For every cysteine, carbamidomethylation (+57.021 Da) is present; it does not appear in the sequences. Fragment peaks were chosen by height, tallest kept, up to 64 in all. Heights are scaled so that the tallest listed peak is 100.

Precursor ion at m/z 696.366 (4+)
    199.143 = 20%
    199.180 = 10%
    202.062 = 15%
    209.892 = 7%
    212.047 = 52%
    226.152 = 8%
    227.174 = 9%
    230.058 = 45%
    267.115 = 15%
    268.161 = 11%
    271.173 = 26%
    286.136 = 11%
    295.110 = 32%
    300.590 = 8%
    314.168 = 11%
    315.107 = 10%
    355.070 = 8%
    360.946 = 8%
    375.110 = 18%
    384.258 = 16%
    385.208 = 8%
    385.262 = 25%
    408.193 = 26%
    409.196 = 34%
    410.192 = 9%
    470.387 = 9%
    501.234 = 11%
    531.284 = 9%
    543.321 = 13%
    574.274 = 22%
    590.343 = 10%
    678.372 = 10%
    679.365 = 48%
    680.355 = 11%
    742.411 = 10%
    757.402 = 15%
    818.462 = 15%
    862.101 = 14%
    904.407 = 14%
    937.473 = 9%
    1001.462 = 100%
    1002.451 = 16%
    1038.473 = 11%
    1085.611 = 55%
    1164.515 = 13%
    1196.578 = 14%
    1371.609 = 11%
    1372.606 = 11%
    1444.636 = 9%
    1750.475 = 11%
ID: VVDAEPGVRGDTASGGTKPAVVETGATIK (prob. 0.90)
PTMs: none
Molecular formula: C118H200N34O43
Calculated monoisotopic mass: 2781.4509 Da
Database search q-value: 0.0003
Species: Nitrospira moscoviensis
Precursor neutral mass: 2781.435 Da
Order not shown by the fragments: E5-T12, A13-K18, P19-V21, V22-E23, T24-K29
Fragment assignments:
  1085.611 y11
  199.143 b2
  818.462 y8
  862.101 y27(3+)
  1196.578 b12
  543.321 y11(2+)
  314.168 b3
  590.343 y6
  385.208 b4

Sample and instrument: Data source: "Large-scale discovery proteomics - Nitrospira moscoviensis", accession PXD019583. Organism of origin: Nitrospira moscoviensis. Sample conditions: run type: fraction series; strain: M-1; genome: NZ_CP011801.1; material: cells; medium: NOB mineral salts medium with nitrite; setting: membrane bioreactor, steady state; extract: soluble protein fraction, high pH reversed-phase fractionated; fraction: high pH fraction 4. Protein cleavage by trypsin. Instrument: Q Exactive.